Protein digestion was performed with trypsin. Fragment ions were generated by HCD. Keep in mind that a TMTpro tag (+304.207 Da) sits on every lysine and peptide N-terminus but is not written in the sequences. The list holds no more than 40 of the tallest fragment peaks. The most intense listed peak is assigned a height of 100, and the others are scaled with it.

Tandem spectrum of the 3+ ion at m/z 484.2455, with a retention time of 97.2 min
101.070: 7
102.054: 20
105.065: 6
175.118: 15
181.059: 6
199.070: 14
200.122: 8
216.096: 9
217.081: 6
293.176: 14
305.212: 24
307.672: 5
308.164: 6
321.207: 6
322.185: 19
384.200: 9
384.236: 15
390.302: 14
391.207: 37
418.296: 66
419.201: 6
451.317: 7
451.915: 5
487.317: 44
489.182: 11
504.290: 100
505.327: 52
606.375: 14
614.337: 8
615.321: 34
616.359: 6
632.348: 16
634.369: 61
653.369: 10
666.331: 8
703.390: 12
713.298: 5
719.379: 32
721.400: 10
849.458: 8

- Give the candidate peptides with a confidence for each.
  LSESQLS(+79.97)FR
Reliability: 99%

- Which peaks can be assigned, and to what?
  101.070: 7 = imm. Q
102.054: 20 = imm. E
105.065: 6 = unknown
175.118: 15 = y(1)
181.059: 6 = unknown
199.070: 14 = int SE-H2O
200.122: 8 = unknown
216.096: 9 = int SQ
217.081: 6 = int SE
293.176: 14 = unknown
305.212: 24 = tag ion
307.672: 5 = unknown
308.164: 6 = unknown
321.207: 6 = unknown
322.185: 19 = y(2)
384.200: 9 = unknown
384.236: 15 = unknown
390.302: 14 = a(1)
391.207: 37 = y(3)-H3PO4
418.296: 66 = b(1)
419.201: 6 = unknown
451.317: 7 = unknown
451.915: 5 = unknown
487.317: 44 = b(2)-H2O
489.182: 11 = y(3)
504.290: 100 = y(4)-H3PO4
505.327: 52 = b(2)
606.375: 14 = a(3)
614.337: 8 = unknown
615.321: 34 = unknown
616.359: 6 = b(3)-H2O
632.348: 16 = y(5)-H3PO4
634.369: 61 = b(3)
653.369: 10 = unknown
666.331: 8 = unknown
703.390: 12 = b(4)-H2O
713.298: 5 = y(5)-NH3
719.379: 32 = y(6)-H3PO4
721.400: 10 = b(4)
849.458: 8 = b(5)